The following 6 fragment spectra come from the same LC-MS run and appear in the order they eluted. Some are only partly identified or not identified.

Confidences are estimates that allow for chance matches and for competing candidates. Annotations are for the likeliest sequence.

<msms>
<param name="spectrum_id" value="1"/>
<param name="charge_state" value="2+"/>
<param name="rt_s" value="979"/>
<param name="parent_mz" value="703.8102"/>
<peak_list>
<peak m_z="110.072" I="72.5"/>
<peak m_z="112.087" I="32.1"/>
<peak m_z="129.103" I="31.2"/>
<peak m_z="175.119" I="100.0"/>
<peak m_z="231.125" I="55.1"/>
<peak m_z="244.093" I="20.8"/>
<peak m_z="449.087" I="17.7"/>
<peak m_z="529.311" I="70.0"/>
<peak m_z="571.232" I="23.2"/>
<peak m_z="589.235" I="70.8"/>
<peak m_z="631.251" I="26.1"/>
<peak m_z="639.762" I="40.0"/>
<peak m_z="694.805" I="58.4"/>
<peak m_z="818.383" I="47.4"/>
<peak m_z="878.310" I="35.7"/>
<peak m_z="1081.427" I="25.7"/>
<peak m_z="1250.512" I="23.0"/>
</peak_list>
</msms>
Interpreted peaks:
| m/z | ion |
|---|---|
| 110.072 | imm. H |
| 112.087 | imm. R-NH3 |
| 175.119 | y1 |
| 529.311 | y5 |
| 571.232 | y10(2+) |
| 589.235 | b5 |
| 631.251 | y11-NH3(2+) |
| 639.762 | y11(2+) |
| 694.805 | precursor-H2O(2+) |
| 818.383 | y7 |
| 878.310 | b7 |
Interpretation: KHGEDC(cam)EPAVSR plus a sodium ion in place of a proton (+21.982 Da), site not determined
Confidence: possible

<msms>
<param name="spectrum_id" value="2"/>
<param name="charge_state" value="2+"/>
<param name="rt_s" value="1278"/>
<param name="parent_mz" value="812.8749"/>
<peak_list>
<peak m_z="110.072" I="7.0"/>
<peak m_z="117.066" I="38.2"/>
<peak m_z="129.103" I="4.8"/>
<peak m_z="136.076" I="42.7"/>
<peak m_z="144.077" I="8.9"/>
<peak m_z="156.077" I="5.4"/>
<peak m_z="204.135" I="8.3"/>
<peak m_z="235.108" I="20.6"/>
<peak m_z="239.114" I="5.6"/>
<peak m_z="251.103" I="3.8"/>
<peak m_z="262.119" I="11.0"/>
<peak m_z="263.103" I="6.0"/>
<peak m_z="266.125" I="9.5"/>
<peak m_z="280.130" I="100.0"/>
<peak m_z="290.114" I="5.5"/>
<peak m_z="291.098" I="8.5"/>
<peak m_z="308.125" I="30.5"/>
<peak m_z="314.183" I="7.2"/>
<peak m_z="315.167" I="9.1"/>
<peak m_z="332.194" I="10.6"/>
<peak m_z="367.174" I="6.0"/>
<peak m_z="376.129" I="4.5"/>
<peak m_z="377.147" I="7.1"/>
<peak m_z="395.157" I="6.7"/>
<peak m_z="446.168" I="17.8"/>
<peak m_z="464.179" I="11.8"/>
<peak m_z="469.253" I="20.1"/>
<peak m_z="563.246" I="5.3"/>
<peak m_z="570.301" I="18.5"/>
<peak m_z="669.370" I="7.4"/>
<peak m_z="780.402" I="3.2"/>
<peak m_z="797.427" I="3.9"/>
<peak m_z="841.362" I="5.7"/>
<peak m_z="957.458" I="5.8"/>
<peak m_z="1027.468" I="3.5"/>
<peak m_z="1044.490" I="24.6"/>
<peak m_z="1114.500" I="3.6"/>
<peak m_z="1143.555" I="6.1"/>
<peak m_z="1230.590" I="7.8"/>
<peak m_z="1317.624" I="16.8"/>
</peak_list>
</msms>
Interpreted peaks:
| m/z | ion |
|---|---|
| 110.072 | imm. H |
| 117.066 | a1 |
| 129.103 | y1-H2O |
| 136.076 | imm. Y |
| 204.135 | y2 |
| 239.114 | int. TH |
| 251.103 | int. YS |
| 266.125 | int. HQ |
| 280.130 | a2 |
| 290.114 | b2-H2O |
| 308.125 | b2 |
| 314.183 | y3-H2O |
| 315.167 | y3-NH3 |
| 332.194 | y3 |
| 367.174 | int. THQ |
| 376.129 | int. SC(cam)Q |
| 377.147 | b3-H2O |
| 395.157 | b3 |
| 464.179 | b4-H2O |
| 469.253 | y4 |
| 563.246 | b5-H2O |
| 570.301 | y5 |
| 669.370 | y6 |
| 780.402 | y7-NH3 |
| 797.427 | y7 |
| 957.458 | y8 |
| 1027.468 | y9-NH3 |
| 1044.490 | y9 |
| 1143.555 | y10 |
| 1230.590 | y11 |
| 1317.624 | y12 |
Interpretation: (cam)-SYSSVSC(cam)QVTHQGK
Confidence: likely

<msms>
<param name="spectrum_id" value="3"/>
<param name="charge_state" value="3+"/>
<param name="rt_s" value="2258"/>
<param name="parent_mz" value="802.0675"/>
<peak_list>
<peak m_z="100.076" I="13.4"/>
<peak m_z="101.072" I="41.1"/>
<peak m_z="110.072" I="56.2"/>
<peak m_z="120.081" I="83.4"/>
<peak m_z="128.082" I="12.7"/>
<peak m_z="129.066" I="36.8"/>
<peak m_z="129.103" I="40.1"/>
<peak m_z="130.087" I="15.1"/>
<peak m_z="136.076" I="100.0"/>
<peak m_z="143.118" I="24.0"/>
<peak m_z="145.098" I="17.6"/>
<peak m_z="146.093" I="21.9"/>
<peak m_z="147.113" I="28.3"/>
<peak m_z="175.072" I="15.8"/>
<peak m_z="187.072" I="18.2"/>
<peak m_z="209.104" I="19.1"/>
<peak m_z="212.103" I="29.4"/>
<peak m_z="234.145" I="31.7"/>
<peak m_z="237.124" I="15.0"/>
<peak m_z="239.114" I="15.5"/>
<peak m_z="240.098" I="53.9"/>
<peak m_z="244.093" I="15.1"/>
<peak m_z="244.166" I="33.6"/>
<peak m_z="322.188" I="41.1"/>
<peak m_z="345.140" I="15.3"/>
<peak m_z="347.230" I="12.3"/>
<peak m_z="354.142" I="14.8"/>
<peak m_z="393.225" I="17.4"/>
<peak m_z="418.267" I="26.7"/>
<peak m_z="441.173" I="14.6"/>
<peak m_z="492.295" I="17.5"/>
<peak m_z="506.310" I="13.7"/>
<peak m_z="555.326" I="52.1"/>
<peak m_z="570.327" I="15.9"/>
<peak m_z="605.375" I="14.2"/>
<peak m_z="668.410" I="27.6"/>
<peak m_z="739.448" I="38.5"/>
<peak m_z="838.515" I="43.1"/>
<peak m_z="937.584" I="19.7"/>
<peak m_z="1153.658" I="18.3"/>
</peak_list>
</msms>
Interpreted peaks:
| m/z | ion |
|---|---|
| 101.072 | a1 |
| 110.072 | imm. H |
| 120.081 | imm. F |
| 129.103 | y1-H2O |
| 130.087 | y1-NH3 |
| 147.113 | y1 |
| 175.072 | int. SS |
| 209.104 | int. HA |
| 234.145 | y2 |
| 239.114 | b2-H2O |
| 240.098 | b2-NH3 |
| 322.188 | int. ALH |
| 347.230 | y3 |
| 354.142 | b3-NH3 |
| 393.225 | int. ALHA |
| 418.267 | y4 |
| 441.173 | b4-NH3 |
| 555.326 | y5 |
| 668.410 | y6 |
| 739.448 | y7 |
| 838.515 | y8 |
| 937.584 | y9 |
| 1153.658 | y11 |
Interpretation: QQNSQGGFSSTQ(deam)DTVVALHALSK
Confidence: unlikely
Other candidates: QQNSQ(deam)GGFSSTQDTVVALHALSK (unlikely); QQN(deam)SQGGFSSTQDTVVALHALSK (unlikely); QQNSQGGFSSTQDTVVALHALSK at M+1 (unlikely)

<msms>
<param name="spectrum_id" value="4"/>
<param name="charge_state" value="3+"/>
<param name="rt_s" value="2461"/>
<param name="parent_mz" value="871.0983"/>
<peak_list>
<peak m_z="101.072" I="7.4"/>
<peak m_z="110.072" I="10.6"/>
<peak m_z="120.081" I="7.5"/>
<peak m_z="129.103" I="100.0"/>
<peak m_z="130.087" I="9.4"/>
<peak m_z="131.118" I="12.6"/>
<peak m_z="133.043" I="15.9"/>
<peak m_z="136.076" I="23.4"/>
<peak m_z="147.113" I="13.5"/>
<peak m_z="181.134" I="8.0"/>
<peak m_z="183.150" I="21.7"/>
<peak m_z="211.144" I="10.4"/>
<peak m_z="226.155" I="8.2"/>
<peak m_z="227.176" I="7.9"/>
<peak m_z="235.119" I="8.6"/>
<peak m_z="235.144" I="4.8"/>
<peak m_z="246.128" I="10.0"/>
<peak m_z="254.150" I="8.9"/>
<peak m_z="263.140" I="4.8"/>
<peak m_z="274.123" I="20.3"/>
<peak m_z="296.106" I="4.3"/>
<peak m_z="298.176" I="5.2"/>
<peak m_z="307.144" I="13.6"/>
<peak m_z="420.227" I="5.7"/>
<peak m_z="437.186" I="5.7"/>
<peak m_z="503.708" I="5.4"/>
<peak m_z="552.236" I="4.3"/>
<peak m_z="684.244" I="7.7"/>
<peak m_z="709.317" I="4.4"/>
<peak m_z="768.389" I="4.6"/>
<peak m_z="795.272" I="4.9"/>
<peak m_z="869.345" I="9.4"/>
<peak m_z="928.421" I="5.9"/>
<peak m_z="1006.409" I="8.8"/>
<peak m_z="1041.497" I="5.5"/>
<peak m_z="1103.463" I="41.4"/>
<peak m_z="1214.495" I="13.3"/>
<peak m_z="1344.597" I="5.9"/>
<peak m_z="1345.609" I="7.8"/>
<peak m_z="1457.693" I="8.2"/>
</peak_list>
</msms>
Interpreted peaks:
| m/z | ion |
|---|---|
| 101.072 | imm. Q |
| 110.072 | imm. H |
| 129.103 | a1 |
| 130.087 | y1-NH3 |
| 133.043 | imm. C(cam) |
| 147.113 | y1 |
| 183.150 | int. PL-CO |
| 211.144 | int. PL |
| 226.155 | a2 |
| 227.176 | int. LL |
| 235.119 | int. PH |
| 246.128 | int. C(cam)L-CO |
| 254.150 | b2 |
| 274.123 | int. C(cam)L |
| 298.176 | int. PLS |
| 307.144 | y2 |
| 420.227 | y3 |
| 503.708 | y8(2+) |
| 552.236 | y9(2+) |
| 684.244 | int. PHC(cam)SSD |
| 709.317 | y6 |
| 768.389 | b7 |
| 869.345 | y7 |
| 928.421 | b8 |
| 1006.409 | y8 |
| 1041.497 | b9 |
| 1103.463 | y9 |
| 1214.495 | y10-NH3 |
| 1344.597 | y11 |
| 1345.609 | y11 iso1 |
| 1457.693 | y12 |
Interpretation: (cam)-VPLSENAC(cam)LLLIQPHC(cam)SSDLC(cam)K
Confidence: likely

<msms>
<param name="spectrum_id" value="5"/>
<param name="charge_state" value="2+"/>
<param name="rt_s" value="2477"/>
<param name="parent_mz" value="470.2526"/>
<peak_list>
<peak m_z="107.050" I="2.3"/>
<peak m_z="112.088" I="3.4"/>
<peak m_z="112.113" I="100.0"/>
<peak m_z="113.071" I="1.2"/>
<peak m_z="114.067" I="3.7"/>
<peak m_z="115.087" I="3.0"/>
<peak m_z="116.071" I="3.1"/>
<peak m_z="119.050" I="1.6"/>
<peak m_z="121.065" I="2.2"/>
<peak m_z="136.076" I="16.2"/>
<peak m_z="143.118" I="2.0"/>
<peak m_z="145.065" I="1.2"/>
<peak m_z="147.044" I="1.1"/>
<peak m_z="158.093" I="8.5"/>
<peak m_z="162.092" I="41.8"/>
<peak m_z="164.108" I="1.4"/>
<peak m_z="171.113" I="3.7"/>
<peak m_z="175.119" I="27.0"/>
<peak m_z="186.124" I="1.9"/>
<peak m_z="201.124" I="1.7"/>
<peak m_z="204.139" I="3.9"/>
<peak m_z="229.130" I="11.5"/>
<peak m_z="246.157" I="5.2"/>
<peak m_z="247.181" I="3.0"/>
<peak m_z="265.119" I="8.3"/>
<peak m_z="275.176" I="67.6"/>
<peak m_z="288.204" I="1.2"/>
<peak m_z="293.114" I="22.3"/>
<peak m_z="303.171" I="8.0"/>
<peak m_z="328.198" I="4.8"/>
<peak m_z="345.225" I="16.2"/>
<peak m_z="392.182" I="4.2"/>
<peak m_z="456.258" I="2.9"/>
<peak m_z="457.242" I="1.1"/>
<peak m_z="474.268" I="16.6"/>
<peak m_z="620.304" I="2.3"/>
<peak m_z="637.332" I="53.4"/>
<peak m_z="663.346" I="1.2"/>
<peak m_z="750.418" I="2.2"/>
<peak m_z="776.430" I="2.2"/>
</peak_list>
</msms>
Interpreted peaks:
| m/z | ion |
|---|---|
| 112.088 | imm. R-NH3 |
| 136.076 | imm. Y |
| 143.118 | int. VA-CO |
| 158.093 | y1-NH3 |
| 162.092 | a1 |
| 171.113 | int. VA |
| 175.119 | y1 |
| 229.130 | y2-NH3 |
| 246.157 | y2 |
| 265.119 | int. YE-CO |
| 275.176 | a2 |
| 293.114 | int. YE |
| 303.171 | b2 |
| 328.198 | y3-NH3 |
| 345.225 | y3 |
| 392.182 | int. YEV |
| 456.258 | y4-H2O |
| 457.242 | y4-NH3 |
| 474.268 | y4 |
| 620.304 | y5-NH3 |
| 637.332 | y5 |
| 750.418 | y6 |
Interpretation: (+26)-YLYEVAR
Confidence: probable

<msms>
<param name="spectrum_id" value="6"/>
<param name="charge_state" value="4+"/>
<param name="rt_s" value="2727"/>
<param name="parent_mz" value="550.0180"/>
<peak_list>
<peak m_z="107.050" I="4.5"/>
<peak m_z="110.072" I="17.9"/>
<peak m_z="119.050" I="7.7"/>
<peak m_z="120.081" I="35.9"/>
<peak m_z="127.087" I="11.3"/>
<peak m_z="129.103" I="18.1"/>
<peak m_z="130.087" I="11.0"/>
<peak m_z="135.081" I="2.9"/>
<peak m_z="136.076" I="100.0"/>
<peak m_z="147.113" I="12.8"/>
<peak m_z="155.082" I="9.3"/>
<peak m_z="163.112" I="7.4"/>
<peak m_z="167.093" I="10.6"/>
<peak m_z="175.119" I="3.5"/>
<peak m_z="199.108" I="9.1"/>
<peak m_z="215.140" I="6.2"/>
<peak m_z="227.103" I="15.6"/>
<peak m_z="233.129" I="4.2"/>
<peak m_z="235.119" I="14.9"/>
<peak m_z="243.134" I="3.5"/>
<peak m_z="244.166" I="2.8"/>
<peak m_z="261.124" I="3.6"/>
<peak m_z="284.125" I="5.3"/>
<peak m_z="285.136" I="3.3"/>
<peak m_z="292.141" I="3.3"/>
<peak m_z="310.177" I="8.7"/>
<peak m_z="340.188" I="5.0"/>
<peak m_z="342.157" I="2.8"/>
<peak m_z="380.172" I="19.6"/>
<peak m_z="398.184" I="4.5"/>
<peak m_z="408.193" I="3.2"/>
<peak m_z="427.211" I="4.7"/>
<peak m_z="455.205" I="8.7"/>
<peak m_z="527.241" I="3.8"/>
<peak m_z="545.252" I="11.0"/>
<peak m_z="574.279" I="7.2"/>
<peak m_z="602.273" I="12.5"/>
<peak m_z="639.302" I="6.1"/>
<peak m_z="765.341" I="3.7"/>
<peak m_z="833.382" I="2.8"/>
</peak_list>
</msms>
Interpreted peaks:
| m/z | ion |
|---|---|
| 110.072 | imm. H |
| 120.081 | imm. F |
| 127.087 | int. GP-CO |
| 129.103 | y1-H2O |
| 130.087 | y1-NH3 |
| 136.076 | imm. Y |
| 147.113 | y1 |
| 155.082 | int. GP |
| 199.108 | int. PE-CO |
| 215.140 | int. EL-CO |
| 227.103 | int. PE |
| 233.129 | int. PY-CO |
| 235.119 | b2 |
| 243.134 | int. EL |
| 261.124 | int. PY |
| 284.125 | int. GPE |
| 310.177 | y2 |
| 340.188 | int. PEL |
| 342.157 | int. FH(cam) |
| 380.172 | b3-H2O |
| 398.184 | b3 |
| 408.193 | y6-H2O(2+) |
| 527.241 | b4-H2O |
| 545.252 | b4 |
| 639.302 | y5 |
| 765.341 | b6 |
| 833.382 | y6 |
Interpretation: HPYFYGPELLFH(cam)AEEYK
Confidence: likely

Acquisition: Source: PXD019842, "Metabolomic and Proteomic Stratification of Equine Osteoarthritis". Sample organism: Equus caballus. Sample details: material: synovial fluid; extract: native (no depletion). Protease used: trypsin. Acquired on Q Exactive.